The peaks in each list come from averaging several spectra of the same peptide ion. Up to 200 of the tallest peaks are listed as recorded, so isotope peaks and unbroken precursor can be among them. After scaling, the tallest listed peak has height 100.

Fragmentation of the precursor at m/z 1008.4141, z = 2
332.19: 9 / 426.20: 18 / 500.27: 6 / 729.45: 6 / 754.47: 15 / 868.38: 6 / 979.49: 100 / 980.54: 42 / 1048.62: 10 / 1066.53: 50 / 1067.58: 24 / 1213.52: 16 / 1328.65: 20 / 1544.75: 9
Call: AVADDDTDM[+15.9949]SPEAQEFMK (0.90)
PTMs: oxidation on M9; Elemental formula: C82H126N20O35S2; Monoisotopic mass: 2014.8136 Da; Matched intensity: 82%; Backbone bonds with an ion: 5 of 17; Order taken from the database: A1-D5, D6-T7, P11-K18
Assigned peaks:
979.49,y8
1066.53,y9 +S
1213.52,y10 +M[+15.9949]
1328.65,y11 +D
1544.75,y13 +DT
1048.62,y9-H2O
980.54,y8 13C
1067.58,y9 13C

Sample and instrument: Organism: Zea mays. How were the ions fragmented? By HCD. Low-resolution MS/MS; allow 0.5 m/z on fragment masses.